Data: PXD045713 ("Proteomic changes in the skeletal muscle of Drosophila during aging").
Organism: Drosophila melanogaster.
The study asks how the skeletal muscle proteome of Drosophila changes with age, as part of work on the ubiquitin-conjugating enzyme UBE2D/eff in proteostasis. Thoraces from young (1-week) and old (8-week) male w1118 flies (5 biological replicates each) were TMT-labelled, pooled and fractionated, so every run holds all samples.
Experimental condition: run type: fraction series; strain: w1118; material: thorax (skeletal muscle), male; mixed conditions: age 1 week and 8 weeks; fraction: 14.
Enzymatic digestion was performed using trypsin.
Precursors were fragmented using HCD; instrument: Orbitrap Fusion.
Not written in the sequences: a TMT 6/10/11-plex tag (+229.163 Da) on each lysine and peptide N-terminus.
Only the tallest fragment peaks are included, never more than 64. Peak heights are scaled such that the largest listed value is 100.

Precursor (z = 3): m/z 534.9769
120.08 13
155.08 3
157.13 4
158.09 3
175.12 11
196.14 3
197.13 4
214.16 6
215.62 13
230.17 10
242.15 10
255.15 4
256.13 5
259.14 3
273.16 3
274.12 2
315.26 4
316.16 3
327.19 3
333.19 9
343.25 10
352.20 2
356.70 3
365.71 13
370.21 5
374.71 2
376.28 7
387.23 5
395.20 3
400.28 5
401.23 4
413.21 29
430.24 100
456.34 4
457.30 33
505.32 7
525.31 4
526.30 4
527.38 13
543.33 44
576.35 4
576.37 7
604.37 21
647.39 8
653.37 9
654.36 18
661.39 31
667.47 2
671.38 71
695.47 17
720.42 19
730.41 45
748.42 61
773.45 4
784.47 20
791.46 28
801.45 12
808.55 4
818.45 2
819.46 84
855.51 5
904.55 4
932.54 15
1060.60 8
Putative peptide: LGGFGSAIQLPGTR
Assignment confidence: very high
Molecular formula: C69[13C]4H120N19[15N]O20 | Precursor error: -0.2 ppm | Matched intensity: 86% | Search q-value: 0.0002 | Protein's organism: Drosophila melanogaster | Precursor neutral mass: 1601.909 Da
Ion assignments:
| m/z | ion |
|---|---|
| 120.08 | imm F |
| 155.08 | internal PG |
| 158.09 | y1-NH3 |
| 175.12 | y1 |
| 214.16 | internal IQ-CO |
| 215.62 | y4 2+ |
| 230.17 | tag ion |
| 242.15 | internal IQ |
| 256.13 | internal PGT |
| 259.14 | y2-NH3 |
| 315.26 | a1 |
| 316.16 | y3-NH3 |
| 327.19 | y6-H2O 2+ |
| 333.19 | y3 |
| 343.25 | b1 |
| 400.28 | b2 |
| 413.21 | y4-NH3 |
| 430.24 | y4 |
| 457.30 | b3 |
| 525.31 | y5-H2O |
| 526.30 | y5-NH3 |
| 543.33 | y5 |
| 576.37 | a4 |
| 604.37 | b4 |
| 653.37 | y6-H2O |
| 654.36 | y6-NH3 |
| 661.39 | b5 |
| 671.38 | y6 |
| 720.42 | a6 |
| 730.41 | b6-H2O |
| 748.42 | b6 |
| 784.47 | y7 |
| 791.46 | a7 |
| 801.45 | b7-H2O |
| 819.46 | b7 |
| 855.51 | y8 |
| 904.55 | a8 |
| 932.54 | b8 |
| 1060.60 | b9 |